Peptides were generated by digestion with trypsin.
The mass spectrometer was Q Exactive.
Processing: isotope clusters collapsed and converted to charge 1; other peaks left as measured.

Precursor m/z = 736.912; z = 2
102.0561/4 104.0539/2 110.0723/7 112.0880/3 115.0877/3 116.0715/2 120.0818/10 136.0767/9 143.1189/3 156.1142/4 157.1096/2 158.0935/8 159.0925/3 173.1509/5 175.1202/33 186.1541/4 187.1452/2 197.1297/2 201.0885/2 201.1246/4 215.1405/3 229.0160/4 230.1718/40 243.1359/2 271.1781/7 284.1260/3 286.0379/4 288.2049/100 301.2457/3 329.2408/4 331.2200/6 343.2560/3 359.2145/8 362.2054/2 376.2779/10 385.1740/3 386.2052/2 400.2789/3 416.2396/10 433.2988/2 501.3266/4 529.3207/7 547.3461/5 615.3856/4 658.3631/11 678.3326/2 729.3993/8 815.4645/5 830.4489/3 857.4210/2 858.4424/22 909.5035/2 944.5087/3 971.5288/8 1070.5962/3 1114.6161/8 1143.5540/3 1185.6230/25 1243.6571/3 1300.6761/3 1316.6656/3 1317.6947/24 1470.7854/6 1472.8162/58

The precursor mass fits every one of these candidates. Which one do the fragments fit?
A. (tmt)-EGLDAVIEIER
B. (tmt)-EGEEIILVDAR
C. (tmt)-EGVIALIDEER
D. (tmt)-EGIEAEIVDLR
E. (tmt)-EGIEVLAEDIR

D
Count of matched b and y ions: 6 for A, 4 for B, 4 for C, 15 for D and 11 for E.

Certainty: confident
Peaks accounted for:
m/z 288.2049: y2
m/z 1472.8162: p
m/z 230.1718: tag ion
m/z 175.1202: y1
m/z 1185.6230: b9
m/z 858.4424: b6
m/z 658.3631: b4
m/z 416.2396: b2
m/z 158.0935: y1-17
m/z 971.5288: b7
m/z 359.2145: b1
m/z 1114.6161: y10
m/z 729.3993: b5
m/z 271.1781: y2-17
m/z 529.3207: b3
m/z 331.2200: a1
m/z 815.4645: y7
m/z 102.0561: imm(E)
m/z 501.3266: a3
m/z 615.3856: y5
m/z 830.4489: a6
m/z 112.0880: imm(R-17)
m/z 944.5087: y8
m/z 1070.5962: b8
m/z 215.1405: int(IE-28)
m/z 386.2052: y3-17
m/z 201.0885: int(EA)
m/z 157.1096: y1-18
m/z 243.1359: int(IE)